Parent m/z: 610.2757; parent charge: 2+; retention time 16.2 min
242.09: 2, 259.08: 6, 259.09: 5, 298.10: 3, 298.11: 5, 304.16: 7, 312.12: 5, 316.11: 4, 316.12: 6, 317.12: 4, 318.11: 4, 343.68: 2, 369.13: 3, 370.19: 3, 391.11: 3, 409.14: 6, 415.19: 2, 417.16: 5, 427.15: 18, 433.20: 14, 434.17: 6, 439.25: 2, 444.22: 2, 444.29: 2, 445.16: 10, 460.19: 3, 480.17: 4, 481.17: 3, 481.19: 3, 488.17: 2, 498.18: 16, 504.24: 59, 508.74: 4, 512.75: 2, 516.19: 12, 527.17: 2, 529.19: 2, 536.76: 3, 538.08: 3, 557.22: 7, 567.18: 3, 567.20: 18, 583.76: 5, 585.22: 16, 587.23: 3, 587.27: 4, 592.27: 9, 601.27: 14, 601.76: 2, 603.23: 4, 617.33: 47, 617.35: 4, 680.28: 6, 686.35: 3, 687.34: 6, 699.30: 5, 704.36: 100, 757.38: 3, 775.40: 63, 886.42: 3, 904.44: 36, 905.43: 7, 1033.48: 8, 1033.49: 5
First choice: EGEEASLAEER
Estimated probability: 99%
Formula: C48H78N14O23; Intensity explained: 71%; Cleavages seen: 8 of 10; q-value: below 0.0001; Organism: Caulobacter vibrioides
Fragment annotation:
m/z 259.09: int(EE)
m/z 304.16: y2
m/z 415.19: y3-18
m/z 417.16: a4
m/z 427.15: b4-18
m/z 433.20: y3
m/z 445.16: b4
m/z 498.18: b5-18
m/z 504.24: y4
m/z 508.74: y9-17^2+
m/z 516.19: b5
m/z 585.22: b6-18
m/z 601.27: parent-18^2+
m/z 601.76: parent-17^2+
m/z 603.23: b6
m/z 617.33: y5
m/z 686.35: y6-18
m/z 704.36: y6
m/z 757.38: y7-18
m/z 775.40: y7
m/z 886.42: y8-18
m/z 904.44: y8
m/z 1033.48: y9

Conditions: Sample from Caulobacter vibrioides NA1000. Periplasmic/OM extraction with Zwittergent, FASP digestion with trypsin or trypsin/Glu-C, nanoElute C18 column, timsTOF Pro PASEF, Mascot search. Experimental condition: strain: NA1000; medium: PYE. Protease for the digest: trypsin. Analysis was carried out on timsTOF Pro.